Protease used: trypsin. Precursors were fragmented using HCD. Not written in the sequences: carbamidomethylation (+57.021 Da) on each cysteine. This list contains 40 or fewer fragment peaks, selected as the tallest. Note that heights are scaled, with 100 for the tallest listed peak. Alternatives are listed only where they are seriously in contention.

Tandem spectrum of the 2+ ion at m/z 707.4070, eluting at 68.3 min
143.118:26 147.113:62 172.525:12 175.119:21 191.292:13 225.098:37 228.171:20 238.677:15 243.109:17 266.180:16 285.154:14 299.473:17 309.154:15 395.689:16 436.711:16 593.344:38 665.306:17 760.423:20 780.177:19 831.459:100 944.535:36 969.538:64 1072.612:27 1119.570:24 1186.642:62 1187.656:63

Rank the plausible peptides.
KVNQLASEVNALK - very high

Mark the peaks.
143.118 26 ?
147.113 62 y1
172.525 12 ?
175.119 21 ?
191.292 13 ?
225.098 37 ?
228.171 20 b2
238.677 15 ?
243.109 17 NQ internal
266.180 16 ?
285.154 14 VNA internal
299.473 17 ?
309.154 15 ?
395.689 16 ?
436.711 16 ?
593.344 38 ?
665.306 17 ?
760.423 20 y7
780.177 19 ?
831.459 100 y8
944.535 36 y9
969.538 64 b9
1072.612 27 y10
1119.570 24 ?
1186.642 62 y11
1187.656 63 ?

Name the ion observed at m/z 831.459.
Ion: y8. m/z: 831.459. Corresponds to the last 8 residues (ASEVNALK), charge 1+.

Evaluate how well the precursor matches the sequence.
The deviation from the calculated m/z of 707.4066 is +0.5 ppm.